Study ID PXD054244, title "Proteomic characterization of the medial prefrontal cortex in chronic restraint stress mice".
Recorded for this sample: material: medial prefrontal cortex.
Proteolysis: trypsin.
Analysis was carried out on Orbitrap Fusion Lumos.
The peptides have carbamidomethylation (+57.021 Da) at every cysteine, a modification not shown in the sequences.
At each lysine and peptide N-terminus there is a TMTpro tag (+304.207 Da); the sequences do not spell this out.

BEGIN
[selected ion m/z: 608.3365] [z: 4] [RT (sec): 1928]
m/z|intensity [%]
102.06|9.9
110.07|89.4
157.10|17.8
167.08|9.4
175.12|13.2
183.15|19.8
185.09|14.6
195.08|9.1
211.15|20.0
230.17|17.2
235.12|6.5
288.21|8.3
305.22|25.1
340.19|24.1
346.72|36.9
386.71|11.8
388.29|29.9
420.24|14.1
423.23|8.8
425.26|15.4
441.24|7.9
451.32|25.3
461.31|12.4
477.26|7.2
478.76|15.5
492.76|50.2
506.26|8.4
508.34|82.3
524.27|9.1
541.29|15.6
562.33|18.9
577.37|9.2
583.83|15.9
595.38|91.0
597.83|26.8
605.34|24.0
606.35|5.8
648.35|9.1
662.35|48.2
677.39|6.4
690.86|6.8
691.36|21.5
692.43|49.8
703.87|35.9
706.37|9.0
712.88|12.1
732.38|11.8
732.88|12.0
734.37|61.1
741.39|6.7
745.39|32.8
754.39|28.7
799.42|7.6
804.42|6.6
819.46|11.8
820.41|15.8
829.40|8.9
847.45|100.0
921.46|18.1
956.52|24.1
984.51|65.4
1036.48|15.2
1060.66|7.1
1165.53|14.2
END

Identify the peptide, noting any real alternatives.
DGQELHPLETTVNPSGK, probability 99%

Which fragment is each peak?
102.06 E immonium
110.07 H immonium
157.10 int(PS-CO)
167.08 int(PS-H2O)
183.15 int(PL-CO)
185.09 int(PS)
211.15 int(PL)
235.12 int(HP)
305.22 whole tag
340.19 int(PLE)
346.72 y4++
420.24 b1
441.24 int(PLET)
451.32 y1
477.26 b2
492.76 b6++
508.34 y2
541.29 b7++
577.37 y3-H2O
595.38 y3
597.83 b8++
662.35 b9++
692.43 y4
703.87 b10-H2O++
706.37 a4
712.88 b10++
734.37 b4
754.39 b11-H2O++
804.42 b12-NH3++
819.46 a5
847.45 b5
956.52 a6
984.51 b6

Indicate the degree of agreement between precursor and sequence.
Taking 608.3335 as the calculated m/z, the error equals +5.0 ppm.